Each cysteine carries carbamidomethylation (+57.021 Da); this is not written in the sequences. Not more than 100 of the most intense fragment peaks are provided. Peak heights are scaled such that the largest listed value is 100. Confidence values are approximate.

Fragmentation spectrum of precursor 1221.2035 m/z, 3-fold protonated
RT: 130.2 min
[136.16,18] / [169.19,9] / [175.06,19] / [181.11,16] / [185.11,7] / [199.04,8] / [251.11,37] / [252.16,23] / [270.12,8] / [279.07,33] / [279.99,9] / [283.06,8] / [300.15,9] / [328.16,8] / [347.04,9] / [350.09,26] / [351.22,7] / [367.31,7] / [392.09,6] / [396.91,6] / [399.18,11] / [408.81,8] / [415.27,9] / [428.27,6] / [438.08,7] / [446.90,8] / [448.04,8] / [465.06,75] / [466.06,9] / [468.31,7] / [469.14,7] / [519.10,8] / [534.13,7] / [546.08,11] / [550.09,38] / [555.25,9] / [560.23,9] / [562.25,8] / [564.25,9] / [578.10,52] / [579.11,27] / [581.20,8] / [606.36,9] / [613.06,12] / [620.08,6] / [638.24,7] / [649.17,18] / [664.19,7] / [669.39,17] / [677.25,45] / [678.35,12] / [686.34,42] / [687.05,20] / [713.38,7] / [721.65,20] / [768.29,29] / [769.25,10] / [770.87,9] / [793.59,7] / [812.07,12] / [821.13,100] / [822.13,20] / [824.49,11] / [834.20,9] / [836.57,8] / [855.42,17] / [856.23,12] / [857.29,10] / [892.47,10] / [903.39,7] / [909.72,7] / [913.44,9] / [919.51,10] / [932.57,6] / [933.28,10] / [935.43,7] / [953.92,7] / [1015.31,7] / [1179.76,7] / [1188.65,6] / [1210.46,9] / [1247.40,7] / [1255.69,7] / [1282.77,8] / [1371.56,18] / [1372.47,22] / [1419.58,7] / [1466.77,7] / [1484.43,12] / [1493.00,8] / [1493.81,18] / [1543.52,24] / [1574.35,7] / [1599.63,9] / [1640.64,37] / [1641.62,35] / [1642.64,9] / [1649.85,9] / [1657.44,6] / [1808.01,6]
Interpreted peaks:
m/z 175.06: y1
m/z 768.29: y6
m/z 855.42: y7
m/z 428.27: y7^2+
m/z 1015.31: y8
m/z 1371.56: y12
m/z 686.34: y12^2+
m/z 1543.52: y14
m/z 1640.64: y15
m/z 821.13: y15^2+
m/z 1419.58: y26^2+
m/z 1493.00: y27^2+
m/z 1599.63: y29^2+
m/z 279.07: b2
m/z 350.09: b3
m/z 465.06: b4
m/z 578.10: b5
m/z 677.25: b6
m/z 1372.47: b12
m/z 913.44: b16^2+
m/z 560.23: b5-H2O
m/z 251.11: a2
m/z 721.65: y20^3+ or y13^2+
m/z 136.16: imm. Y
m/z 351.22: b3 M+1
m/z 466.06: b4 M+1
m/z 678.35: b6 M+1
m/z 769.25: y6 M+1
m/z 856.23: y7 M+1
m/z 1641.62: y15 M+1
Proposed peptides:
1) DYADLVFDCADSQHSTPVPTAPTSACSPSFFDR: 0.99
PTMs: only the fixed ones | Monoisotopic mass: 3660.5773 Da | Bonds covered: 15 of 32 | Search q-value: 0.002 | Observed mass: 3660.589 Da | Termini: one end was not made by the enzyme

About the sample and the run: Digestion enzyme: trypsin. The method of fragmentation was HCD. Fragments were measured at unit resolution, so match them within 0.5 m/z.